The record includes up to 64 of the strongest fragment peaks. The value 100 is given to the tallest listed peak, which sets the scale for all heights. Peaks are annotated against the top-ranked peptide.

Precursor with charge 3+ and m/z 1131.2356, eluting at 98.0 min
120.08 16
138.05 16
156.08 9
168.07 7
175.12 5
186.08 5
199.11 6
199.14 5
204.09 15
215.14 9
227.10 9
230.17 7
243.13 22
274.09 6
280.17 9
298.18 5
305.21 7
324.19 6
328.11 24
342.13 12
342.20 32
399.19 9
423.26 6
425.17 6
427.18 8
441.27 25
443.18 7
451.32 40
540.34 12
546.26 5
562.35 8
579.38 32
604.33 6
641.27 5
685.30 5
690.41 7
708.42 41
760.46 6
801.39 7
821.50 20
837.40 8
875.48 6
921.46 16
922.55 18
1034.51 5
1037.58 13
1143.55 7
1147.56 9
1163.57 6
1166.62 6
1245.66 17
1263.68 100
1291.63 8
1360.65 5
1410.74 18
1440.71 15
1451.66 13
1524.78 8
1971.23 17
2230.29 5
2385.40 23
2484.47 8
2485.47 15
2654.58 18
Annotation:
451.32	y1 +K[+304.2071]
579.38	y2 +Q
708.42	y3 +E
821.50	y4 +L
922.55	y5 +T
1037.58	y6 +D
1166.62	y7 +E
1263.68	y8 +P
1410.74	y9 +F
1524.78	y10 +N
243.13	b2 +EL
342.20	b3 +V
441.27	b4 +V
540.34	b5 +V
562.35	y2-NH3
690.41	y3-H2O
1245.66	y8-H2O
324.19	b3-H2O
423.26	b4-H2O
215.14	a2
199.11	PE-CO internal
199.14	VV internal
227.10	PE internal
280.17	PVT-H2O internal
298.18	PVT internal
342.13	PED internal
443.18	PEDT internal
685.30	PEDTLE internal
120.08	immonium F
305.21	tag ion
Proposed sequence: ELVVVYGTTENSPVTFMNFPEDTLEQK[+304.2071], probability 99%
Monoisotopic mass: 3390.6866 Da
Matched intensity: 61%
Cleavages seen: 14 of 26
Neutral mass: 3390.685 Da
Residues the ladder does not order: E1-L2, Y6-M17

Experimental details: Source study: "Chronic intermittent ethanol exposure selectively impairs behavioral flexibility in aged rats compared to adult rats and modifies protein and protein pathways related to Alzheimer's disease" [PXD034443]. Organism of origin: Rattus norvegicus. Sample conditions: material: hippocampus; time: young adult (8 weeks old at start); tmt mix: ethanol gavage and water gavage rats; fraction: 17. Enzyme: trypsin. Measurements were performed with Q Exactive HF as the instrument.